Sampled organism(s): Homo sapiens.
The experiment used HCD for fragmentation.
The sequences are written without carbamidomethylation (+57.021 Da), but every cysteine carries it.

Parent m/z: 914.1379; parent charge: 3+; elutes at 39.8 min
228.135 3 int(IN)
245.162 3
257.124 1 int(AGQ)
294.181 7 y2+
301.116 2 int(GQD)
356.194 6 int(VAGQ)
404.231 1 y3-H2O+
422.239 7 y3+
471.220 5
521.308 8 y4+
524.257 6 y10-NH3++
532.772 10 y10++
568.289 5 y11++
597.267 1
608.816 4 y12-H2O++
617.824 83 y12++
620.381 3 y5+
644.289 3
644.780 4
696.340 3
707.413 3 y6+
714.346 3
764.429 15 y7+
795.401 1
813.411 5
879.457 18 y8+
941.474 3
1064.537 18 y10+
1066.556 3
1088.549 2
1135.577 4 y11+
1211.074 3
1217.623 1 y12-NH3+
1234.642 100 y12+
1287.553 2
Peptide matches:
1) (carb)-GVKTENNDHINLKVAGQDGSVVQFK - strong
Modified residues: carbamylation on the N-terminus | Elemental formula: C117H190N36O40 | Monoisotopic mass: 2739.3940 Da | Error: -0.8 ppm | Intensity explained: 88% | Cleavages seen: 10 of 24 | Protein: Small ubiquitin-related modifier 2 (SUMO2, P61956) | Position in protein: 9-33 | Protein's organism: Homo sapiens | Measured neutral mass: 2739.392 Da | Order not shown by the fragments: G1-K13, G16-Q17, F24-K25